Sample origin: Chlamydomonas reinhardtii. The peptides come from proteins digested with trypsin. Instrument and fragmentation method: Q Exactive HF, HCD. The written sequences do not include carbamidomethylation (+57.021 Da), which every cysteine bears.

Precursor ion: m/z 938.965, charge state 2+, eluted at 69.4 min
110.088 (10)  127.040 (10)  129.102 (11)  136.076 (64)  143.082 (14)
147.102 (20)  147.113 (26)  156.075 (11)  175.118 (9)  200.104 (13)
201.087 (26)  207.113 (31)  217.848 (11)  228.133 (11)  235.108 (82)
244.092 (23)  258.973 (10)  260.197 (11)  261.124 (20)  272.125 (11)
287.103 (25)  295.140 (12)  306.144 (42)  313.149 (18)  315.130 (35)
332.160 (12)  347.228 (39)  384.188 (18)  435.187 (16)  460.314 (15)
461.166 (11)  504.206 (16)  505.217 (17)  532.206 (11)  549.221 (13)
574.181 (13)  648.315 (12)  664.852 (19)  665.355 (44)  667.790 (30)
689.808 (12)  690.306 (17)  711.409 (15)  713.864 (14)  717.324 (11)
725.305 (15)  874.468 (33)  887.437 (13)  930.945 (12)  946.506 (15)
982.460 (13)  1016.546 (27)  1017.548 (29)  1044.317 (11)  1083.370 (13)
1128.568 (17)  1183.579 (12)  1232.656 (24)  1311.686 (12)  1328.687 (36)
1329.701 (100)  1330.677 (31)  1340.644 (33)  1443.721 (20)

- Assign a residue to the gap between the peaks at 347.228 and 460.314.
  gap=113.086; residue=leucine or isoleucine (L/I); residue mass=113.084

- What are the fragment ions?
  {"147.11": "y1", "260.20": "y2", "347.23": "y3", "460.31": "y4", "711.41": "y6", "874.47": "y7", "1016.55": "y9", "1328.69": "y12", "664.85": "y12++", "235.11": "b2", "306.14": "b3", "435.19": "b4", "549.22": "b5", "129.10": "y1-H2O", "1311.69": "y12-NH3", "532.21": "b5-NH3", "207.11": "a2", "272.13": "internal-AAE", "295.14": "internal-PSQ-H2O", "313.15": "internal-PSQ", "315.13": "internal-AEN", "384.19": "internal-PSQA", "136.08": "imm Y", "1017.55": "y9 isotope"}

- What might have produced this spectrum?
  YAAENPSQAAYNHLSLK (prob. 99%)